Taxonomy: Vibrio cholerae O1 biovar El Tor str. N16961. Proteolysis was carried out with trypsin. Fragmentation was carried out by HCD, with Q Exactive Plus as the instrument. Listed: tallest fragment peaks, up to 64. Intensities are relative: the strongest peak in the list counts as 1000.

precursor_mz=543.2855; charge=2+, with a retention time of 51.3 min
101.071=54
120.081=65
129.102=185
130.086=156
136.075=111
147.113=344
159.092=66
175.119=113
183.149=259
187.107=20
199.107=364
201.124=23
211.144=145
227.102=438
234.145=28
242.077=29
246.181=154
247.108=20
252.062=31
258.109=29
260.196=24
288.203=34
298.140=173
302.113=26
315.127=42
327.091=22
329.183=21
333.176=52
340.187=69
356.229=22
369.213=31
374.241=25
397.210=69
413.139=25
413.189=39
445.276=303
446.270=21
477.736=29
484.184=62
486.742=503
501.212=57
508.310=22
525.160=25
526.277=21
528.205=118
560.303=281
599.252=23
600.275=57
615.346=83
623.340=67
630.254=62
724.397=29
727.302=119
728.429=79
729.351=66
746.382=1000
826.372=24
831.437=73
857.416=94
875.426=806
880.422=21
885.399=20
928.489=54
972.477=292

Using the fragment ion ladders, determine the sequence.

The precursor's neutral mass is 1084.556 Da, given m/z 543.2855 and charge 2+.

y ladder, starting at 19.018 for water plus a proton, read from the C-terminus:
y1 147.113: +128.095 = K
y2 246.181: +99.068 = V
y3 374.241: +128.060 = Q
y4 445.276: +71.035 = A
y5 560.303: +115.027 = D
y6 746.382: +186.079 = W
y7 875.426: +129.044 = E
y8 972.477: +97.051 = P
From the final y ion to the full peptide (MH+): 113.09 = L/I

b series, read from the N-terminus, beginning at a proton (1.007):
b2 211.144: +210.137 = a gap consistent with L/I + P
b3 340.187: +129.043 = E

This spectrum was matched to LPEWDAQVK, which has a computed mass of 1084.555 Da. The steps do not tell L from I, so the letters chosen there are not shown by the ladders.

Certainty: confident
Fragment matches:
y1: 147.113
y2: 246.181
y3: 374.241
y4: 445.276
y5: 560.303
y6: 746.382
y7: 875.426
y8: 972.477
y8^2: 486.742
b2: 211.144
b3: 340.187
y1-H2O: 129.102
y1-NH3: 130.086
y3-H2O: 356.229
y6-NH3: 729.351
y7-H2O: 857.416
y8-H2O^2: 477.736
a2: 183.149
internal PE-CO: 199.107
internal PE: 227.102
internal WD: 302.113
internal DAQ: 315.127
internal WDAQ: 501.212
internal PEWD: 528.205
internal PEWDAQ: 727.302
immonium Q: 101.071
immonium W: 159.092